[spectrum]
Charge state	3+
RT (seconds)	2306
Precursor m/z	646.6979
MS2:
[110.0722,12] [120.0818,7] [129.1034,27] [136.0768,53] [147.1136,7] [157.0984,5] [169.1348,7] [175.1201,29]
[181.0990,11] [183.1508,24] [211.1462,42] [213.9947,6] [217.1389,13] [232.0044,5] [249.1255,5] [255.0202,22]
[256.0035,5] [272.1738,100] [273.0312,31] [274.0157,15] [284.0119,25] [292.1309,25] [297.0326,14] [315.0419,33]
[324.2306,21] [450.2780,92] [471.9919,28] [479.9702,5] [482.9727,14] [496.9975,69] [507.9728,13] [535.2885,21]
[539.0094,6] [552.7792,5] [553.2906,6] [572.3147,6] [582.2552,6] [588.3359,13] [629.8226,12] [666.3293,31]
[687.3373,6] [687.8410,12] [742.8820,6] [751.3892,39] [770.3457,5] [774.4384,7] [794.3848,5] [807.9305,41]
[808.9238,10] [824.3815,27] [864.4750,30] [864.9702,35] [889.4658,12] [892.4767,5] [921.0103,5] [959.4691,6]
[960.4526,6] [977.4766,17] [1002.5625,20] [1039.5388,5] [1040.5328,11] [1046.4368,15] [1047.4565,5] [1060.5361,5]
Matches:
- PLIIKDDEDVRENIIR	almost certain
PTMs: none; Chemical formula: C84H144N24O28; Calculated mass: 1937.0582 Da; Backbone bonds with an ion: 9 of 15; Protein match: Cadherin-8 (CDH8, P55286); Protein positions: 651-666; Taxon: Homo sapiens
Peak identities: 175.1201 is y1, 450.2780 is y7^2, 572.3147 is y9^2, 629.8226 is y10^2, 687.3373 is y11^2, 751.3892 is y12^2, 807.9305 is y13^2, 864.4750 is y14^2, 921.0103 is y15^2, 211.1462 is b2, 324.2306 is b3, 1039.5388 is b9, 742.8820 is y12-NH3^2, 183.1508 is a2, 864.9702 is y14^2 13C

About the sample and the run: Source organism: Homo sapiens. Fragmentation by HCD.